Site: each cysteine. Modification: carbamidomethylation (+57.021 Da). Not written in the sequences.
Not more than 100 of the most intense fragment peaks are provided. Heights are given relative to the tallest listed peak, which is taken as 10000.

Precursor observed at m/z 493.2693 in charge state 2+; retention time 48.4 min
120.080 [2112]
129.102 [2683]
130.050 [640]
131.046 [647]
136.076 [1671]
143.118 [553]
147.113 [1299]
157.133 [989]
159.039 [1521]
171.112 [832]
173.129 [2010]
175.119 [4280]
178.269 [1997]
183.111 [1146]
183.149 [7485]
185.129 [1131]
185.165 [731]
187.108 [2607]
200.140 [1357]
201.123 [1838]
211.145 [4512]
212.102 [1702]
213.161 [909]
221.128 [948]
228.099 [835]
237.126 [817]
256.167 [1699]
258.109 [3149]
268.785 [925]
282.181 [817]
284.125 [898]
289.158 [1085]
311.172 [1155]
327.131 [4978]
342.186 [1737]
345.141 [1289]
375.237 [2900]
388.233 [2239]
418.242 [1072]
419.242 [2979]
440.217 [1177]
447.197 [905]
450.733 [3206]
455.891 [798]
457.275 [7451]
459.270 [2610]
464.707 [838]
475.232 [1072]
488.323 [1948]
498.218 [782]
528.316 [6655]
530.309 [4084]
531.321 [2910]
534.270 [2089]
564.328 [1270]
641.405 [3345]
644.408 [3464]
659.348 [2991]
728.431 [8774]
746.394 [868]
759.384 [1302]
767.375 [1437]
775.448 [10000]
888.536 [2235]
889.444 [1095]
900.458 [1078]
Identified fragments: [(147.113, "y1"), (457.275, "y4"), (528.316, "y5"), (641.405, "y6"), (728.431, "y7"), (159.039, "b1"), (258.109, "b2"), (345.141, "b3"), (129.102, "y1-H2O"), (327.131, "b3-H2O"), (440.217, "b4-H2O"), (131.046, "a1"), (282.181, "LAP internal"), (311.172, "PNV internal")]
Proposed sequence: [Carbamyl]-DVSLAPNVK
Estimated confidence: highly likely
Close rivals: none
Mods: carbamylation on the N-terminus; Chemical formula: C42H72N12O15; Calculated monoisotopic mass: 984.5240 Da; Matched intensity: 30%; Bonds covered: 6 of 8; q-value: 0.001; Observed mass: 984.524 Da; Order taken from the database: P6-V8

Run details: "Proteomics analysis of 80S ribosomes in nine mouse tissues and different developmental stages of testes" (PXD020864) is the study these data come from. The sample derives from Mus musculus. Conditions of this sample: material: kidney; time: adult; extract: 80S ribosome (monosome) proteins. The proteins had been digested by trypsin. The mass spectrometer used was Orbitrap Fusion Lumos, with HCD as the fragmentation method.